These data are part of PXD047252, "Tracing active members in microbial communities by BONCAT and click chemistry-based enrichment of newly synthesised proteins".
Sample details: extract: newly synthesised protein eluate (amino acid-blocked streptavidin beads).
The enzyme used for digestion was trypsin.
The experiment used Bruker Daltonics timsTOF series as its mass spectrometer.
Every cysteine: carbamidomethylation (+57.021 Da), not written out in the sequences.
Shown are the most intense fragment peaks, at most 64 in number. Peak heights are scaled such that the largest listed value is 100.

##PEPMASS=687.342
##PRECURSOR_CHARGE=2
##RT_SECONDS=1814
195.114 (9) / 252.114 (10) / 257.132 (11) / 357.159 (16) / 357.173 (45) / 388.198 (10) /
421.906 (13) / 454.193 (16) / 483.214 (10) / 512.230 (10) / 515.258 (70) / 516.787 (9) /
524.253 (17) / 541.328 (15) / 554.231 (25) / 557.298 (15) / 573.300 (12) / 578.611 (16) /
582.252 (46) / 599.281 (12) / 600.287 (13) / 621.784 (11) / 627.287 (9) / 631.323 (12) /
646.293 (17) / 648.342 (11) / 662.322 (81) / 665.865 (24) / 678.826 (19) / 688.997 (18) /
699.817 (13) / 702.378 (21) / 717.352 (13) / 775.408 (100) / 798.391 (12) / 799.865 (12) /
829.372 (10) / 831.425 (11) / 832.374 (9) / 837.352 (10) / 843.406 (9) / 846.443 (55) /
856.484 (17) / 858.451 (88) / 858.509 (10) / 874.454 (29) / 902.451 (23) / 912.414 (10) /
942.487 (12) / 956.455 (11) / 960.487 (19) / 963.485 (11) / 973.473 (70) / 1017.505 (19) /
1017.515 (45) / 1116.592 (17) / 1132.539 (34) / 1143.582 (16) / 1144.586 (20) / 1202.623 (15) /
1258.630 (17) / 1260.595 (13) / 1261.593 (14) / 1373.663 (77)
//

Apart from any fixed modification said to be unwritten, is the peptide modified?
No modifications to list.

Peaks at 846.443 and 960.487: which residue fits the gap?
It works out to 114.044, which fits asparagine (N) (residue mass 114.043).

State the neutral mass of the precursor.
In daltons, 1372.669, from (m/z − 1.00728) × 2.

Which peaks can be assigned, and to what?
515.258 y4, 662.322 y5, 775.408 y6, 846.443 y7, 960.487 y8, 1017.515 y9, 1132.539 y10, 1260.595 y12, 357.173 b4, 599.281 b7, 1143.582 b11, 942.487 y8-H2O, 582.252 b7-NH3, 678.826 precursor-NH3²⁺, 1144.586 b11 iso1, 1261.593 y12 iso1

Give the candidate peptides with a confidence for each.
LGADGNALFRQPD [0.99]

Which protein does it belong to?
Succinate--CoA ligase [ADP-forming] subunit beta (sucC, P0A838, Escherichia coli), residues 216 to 228.

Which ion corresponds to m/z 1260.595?
The peak at m/z 1260.595 comes from y12, that is, the last 12 residues (GADGNALFRQPD), charge 1+.